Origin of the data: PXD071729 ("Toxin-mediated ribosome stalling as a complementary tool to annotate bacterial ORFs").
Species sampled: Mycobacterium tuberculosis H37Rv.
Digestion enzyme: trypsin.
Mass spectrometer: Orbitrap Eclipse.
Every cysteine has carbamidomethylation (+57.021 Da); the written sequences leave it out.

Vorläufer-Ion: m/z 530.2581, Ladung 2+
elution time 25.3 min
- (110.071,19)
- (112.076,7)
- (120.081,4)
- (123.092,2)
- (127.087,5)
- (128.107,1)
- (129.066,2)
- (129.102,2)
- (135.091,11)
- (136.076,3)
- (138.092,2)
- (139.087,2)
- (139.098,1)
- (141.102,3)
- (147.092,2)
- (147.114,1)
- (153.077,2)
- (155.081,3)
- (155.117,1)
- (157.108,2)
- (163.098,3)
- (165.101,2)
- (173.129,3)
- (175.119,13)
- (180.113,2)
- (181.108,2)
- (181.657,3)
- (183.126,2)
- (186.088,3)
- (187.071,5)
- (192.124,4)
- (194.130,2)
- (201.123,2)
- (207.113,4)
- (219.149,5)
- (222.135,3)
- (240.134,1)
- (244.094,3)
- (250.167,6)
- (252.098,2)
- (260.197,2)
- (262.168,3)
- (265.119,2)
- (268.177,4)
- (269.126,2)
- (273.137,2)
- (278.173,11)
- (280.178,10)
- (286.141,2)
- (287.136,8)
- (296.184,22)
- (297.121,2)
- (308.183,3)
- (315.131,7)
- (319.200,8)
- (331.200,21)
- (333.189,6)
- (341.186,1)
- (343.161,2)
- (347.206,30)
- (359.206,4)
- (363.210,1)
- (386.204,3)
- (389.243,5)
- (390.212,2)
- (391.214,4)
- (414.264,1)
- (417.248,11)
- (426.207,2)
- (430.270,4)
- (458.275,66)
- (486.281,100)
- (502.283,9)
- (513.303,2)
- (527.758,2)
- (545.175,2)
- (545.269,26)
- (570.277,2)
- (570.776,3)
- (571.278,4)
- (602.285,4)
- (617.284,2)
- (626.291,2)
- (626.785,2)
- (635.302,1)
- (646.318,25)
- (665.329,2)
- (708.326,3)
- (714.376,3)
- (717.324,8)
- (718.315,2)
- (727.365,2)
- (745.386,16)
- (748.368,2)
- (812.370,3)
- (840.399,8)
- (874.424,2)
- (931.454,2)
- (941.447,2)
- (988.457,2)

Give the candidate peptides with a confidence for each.
AGGEVTPDSAR
Estimated probability: 99%

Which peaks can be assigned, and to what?
129.066 (b2) | 157.108 (y1-H2O) | 175.119 (y1) | 186.088 (b3) | 273.137 (y5 2+) | 287.136 (a4) | 297.121 (b4-H2O) | 315.131 (b4) | 333.189 (y3) | 545.269 (y5) | 646.318 (y6) | 745.386 (y7) | 874.424 (y8) | 931.454 (y9)

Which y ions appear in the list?
y1, y3, y5, y6, y7, y8 and y9.

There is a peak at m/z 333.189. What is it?
It is y3 at m/z 333.189: the last 3 residues (SAR), charge 1+.